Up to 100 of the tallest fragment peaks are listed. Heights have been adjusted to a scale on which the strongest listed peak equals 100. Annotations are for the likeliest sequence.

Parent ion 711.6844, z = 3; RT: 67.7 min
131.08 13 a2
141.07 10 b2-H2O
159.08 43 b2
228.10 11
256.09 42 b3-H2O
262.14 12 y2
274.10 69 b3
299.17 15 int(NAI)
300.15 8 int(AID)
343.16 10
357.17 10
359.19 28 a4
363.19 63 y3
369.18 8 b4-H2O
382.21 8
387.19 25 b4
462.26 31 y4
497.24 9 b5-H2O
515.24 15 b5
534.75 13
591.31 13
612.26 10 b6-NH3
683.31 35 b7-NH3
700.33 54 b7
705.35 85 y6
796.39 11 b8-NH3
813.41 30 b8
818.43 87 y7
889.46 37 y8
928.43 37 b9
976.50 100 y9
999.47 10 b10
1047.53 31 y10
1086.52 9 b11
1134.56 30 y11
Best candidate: TGDIQNAIDASASALNEVTDK
How sure: high
PTMs: none | Theoretical neutral mass: 2132.0233 Da | Share of listed intensity explained: 94% | Cleavages seen: 16 of 20 | Neutral mass: 2132.031 Da | Order taken from the database: T1-G2, N6-A7, N16-E17, D20-K21

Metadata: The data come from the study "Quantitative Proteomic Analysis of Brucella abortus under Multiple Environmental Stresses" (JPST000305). The sample was prepared from Brucella abortus. Sample details: strain: 104-M; material: cells. Digest: trypsin. The instrument was Q Exactive.